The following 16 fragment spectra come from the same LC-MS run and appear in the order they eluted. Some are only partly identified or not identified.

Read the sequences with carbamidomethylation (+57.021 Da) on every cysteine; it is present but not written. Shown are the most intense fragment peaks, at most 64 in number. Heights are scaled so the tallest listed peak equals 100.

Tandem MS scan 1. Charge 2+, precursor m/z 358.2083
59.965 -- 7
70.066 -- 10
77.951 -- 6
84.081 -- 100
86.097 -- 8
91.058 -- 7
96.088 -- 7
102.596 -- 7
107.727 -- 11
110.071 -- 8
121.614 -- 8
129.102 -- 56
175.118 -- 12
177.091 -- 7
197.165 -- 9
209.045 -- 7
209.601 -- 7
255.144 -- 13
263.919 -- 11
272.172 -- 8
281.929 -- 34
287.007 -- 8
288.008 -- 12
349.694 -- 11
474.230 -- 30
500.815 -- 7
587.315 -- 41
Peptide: not identified

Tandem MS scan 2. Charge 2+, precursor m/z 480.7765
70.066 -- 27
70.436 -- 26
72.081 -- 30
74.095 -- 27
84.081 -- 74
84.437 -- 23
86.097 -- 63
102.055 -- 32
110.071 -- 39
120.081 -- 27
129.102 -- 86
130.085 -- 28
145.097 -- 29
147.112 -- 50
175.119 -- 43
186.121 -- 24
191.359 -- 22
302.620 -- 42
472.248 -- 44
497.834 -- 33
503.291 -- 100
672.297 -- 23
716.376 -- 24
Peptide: no confident match

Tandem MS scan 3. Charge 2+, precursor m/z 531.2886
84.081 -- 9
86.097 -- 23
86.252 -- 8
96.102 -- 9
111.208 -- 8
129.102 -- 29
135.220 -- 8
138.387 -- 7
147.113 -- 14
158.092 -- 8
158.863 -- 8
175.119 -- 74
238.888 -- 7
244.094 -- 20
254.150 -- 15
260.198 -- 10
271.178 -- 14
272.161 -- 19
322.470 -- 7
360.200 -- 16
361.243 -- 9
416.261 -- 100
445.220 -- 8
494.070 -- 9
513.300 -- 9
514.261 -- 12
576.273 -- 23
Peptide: no reliable match

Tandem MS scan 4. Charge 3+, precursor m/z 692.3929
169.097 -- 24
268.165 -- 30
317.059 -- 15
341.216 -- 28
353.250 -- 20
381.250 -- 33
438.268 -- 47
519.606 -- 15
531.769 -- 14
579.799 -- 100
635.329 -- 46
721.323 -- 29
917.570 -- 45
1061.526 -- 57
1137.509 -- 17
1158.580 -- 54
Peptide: none found

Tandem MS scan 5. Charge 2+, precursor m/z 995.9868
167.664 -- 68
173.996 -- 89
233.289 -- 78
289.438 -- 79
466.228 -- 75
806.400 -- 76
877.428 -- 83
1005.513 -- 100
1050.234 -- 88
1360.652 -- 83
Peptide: ELSTAEQNLQAANSASASAK
Est. probability: 0.60
Peak labels: [(806.400, "y9"), (877.428, "y10"), (1005.513, "y11")]

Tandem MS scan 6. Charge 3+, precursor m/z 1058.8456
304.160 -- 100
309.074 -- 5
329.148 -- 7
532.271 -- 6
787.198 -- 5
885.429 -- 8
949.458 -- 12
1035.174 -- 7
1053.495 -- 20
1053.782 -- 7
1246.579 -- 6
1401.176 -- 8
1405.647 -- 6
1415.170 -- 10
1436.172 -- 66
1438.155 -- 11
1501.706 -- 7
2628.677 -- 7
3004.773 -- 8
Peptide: AQEPVAASAGEERYPGRPQGQVFTSAADER
Est. probability: 0.60
Peak labels: [(304.160, "y2"), (1405.647, "y13"), (949.458, "y27+++"), (329.148, "b3"), (885.429, "b17++"), (1436.172, "b28++"), (1415.170, "y27-NH3++")]

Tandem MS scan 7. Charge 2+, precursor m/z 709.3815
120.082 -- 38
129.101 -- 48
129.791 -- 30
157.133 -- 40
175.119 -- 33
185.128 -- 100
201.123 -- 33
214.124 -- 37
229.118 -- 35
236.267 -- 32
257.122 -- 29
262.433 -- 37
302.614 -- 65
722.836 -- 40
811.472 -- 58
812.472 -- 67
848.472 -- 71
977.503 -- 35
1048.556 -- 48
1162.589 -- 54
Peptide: ALANAESSVSEVIK
Est. probability: 0.90
Chemical formula: C60H104N16O23 | Calculated mass: 1416.7460 Da | Protein match: CID domain-containing protein (ASPBRDRAFT_30645, A0A1L9UGQ3)
Peak labels: [(848.472, "y8"), (977.503, "y9"), (1048.556, "y10"), (1162.589, "y11"), (185.128, "b2"), (129.101, "y1-H2O"), (157.133, "a2"), (257.122, "internal-ANA")]

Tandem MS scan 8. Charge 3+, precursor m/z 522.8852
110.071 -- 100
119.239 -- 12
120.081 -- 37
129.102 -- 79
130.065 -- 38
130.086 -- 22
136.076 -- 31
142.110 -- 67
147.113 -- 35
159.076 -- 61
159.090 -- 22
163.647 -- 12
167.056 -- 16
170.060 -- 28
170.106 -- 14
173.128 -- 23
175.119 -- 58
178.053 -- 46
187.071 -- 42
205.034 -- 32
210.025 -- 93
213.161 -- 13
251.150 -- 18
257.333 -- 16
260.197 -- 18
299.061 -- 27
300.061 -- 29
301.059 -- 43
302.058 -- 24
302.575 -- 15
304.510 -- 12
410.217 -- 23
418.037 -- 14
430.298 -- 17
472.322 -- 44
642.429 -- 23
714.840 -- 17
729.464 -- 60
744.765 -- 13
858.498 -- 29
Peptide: unidentified

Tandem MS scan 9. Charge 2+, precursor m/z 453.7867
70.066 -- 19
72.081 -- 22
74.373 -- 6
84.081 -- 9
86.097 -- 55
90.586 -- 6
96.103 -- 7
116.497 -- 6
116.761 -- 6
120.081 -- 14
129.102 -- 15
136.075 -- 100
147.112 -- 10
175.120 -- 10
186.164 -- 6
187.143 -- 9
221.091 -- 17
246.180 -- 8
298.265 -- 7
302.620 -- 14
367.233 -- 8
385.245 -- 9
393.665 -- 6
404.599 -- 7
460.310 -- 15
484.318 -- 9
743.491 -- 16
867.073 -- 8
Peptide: YGLITLVK
Est. probability: 0.85
Chemical formula: C44H75N9O11 | Calculated mass: 905.5586 Da | Protein match: Phosphatidylglycerol/phosphatidylinositol transfer protein (ASPBRDRAFT_408894, A0A1L9UXG6)
Peak labels: [(147.112, "y1"), (246.180, "y2"), (460.310, "y4"), (743.491, "y7"), (221.091, "b2"), (129.102, "y1-H2O"), (385.245, "internal-GLIT"), (72.081, "immonium V"), (84.081, "immonium K-NH3"), (86.097, "immonium L/I"), (136.075, "immonium Y")]

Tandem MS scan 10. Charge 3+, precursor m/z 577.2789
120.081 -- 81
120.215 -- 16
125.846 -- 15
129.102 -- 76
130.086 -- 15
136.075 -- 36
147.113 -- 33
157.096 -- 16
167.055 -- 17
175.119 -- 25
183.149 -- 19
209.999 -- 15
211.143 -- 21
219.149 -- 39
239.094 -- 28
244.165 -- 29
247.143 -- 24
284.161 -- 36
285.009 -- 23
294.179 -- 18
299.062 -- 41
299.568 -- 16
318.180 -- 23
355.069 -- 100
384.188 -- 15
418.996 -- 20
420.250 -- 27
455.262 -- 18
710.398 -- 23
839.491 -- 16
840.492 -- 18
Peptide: unidentified

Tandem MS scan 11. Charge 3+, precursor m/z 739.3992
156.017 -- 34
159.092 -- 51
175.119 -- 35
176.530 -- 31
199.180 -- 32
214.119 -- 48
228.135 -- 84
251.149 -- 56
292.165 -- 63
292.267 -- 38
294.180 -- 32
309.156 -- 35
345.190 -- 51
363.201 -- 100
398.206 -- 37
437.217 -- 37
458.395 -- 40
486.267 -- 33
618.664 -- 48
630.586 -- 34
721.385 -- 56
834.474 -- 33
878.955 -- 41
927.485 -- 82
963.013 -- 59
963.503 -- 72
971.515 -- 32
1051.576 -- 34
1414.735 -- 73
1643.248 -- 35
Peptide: unidentified

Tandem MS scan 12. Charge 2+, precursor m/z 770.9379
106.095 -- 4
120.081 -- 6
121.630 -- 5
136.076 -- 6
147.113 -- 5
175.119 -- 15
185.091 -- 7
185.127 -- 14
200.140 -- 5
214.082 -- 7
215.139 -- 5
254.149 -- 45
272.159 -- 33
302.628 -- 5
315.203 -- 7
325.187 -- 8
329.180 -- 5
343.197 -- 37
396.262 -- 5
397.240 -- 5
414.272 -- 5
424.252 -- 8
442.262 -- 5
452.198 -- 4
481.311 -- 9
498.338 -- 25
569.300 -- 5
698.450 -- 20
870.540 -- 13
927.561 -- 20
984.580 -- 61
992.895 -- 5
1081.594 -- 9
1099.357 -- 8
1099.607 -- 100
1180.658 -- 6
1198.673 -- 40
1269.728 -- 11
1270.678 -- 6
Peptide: unknown

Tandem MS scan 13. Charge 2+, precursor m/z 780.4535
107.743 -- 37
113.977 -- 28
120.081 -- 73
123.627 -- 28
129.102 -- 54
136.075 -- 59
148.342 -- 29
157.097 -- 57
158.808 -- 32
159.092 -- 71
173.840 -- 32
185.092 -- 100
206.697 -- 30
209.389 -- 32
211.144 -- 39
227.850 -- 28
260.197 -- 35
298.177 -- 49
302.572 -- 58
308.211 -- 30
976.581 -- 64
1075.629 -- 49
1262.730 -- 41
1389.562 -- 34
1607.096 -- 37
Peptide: SPLIIQFFPWAIK
Est. probability: 0.30
Also possible: SPIWVNINYLVLK picked at isotope +1 0.30
Another sequence also explains some of the peaks.
Peak labels, assuming the first: [(260.197, "y2"), (1262.730, "y10"), (185.092, "b2"), (298.177, "b3"), (129.102, "y1-H2O"), (157.097, "a2"), (120.081, "immonium F"), (159.092, "immonium W")]

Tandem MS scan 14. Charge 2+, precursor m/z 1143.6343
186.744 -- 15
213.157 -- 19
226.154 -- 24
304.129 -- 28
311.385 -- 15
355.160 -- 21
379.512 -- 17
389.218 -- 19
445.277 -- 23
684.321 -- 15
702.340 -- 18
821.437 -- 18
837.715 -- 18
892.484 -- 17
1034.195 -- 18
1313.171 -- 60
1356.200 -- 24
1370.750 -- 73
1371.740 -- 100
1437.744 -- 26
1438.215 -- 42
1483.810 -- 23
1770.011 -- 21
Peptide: no reliable match

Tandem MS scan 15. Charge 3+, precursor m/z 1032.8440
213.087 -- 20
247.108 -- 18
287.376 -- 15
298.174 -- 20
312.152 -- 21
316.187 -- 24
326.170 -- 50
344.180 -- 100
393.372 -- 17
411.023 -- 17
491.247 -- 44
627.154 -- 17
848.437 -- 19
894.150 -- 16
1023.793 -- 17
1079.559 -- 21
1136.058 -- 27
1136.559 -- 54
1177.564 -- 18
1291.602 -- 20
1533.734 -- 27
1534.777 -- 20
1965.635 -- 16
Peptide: (ac)-TSLFFSTPVDIDVVLEDSDERQTVDVK
Est. probability: 0.60
Peak labels: [(1291.602, "y11"), (1533.734, "y13"), (1136.058, "y20++"), (344.180, "b3"), (491.247, "b4"), (213.087, "b2-H2O"), (326.170, "b3-H2O"), (316.187, "a3"), (298.174, "internal-TPV"), (312.152, "internal-PVD"), (1136.559, "y20++ 13C")]

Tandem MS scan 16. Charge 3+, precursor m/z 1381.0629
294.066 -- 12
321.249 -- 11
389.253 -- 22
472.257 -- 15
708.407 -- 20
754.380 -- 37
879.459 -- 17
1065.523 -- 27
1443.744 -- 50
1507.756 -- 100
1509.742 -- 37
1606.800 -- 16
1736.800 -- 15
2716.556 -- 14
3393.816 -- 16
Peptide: no peptide assigned

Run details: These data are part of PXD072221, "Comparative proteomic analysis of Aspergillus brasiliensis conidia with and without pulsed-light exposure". This one is from Aspergillus brasiliensis CBS 101740. Shotgun proteomics compared Aspergillus brasiliensis conidia exposed to a high-fluence pulsed-light treatment (xenon lamp) with untreated conidia, to assess molecular alterations such as oxidative damage. Four biological replicates per condition, label-free. Sample details: strain: CBS 101740; material: conidia; treatment: pulsed light; dose: 1.24 J/cm2. Protease: trypsin. Instrument of acquisition: Q Exactive HF.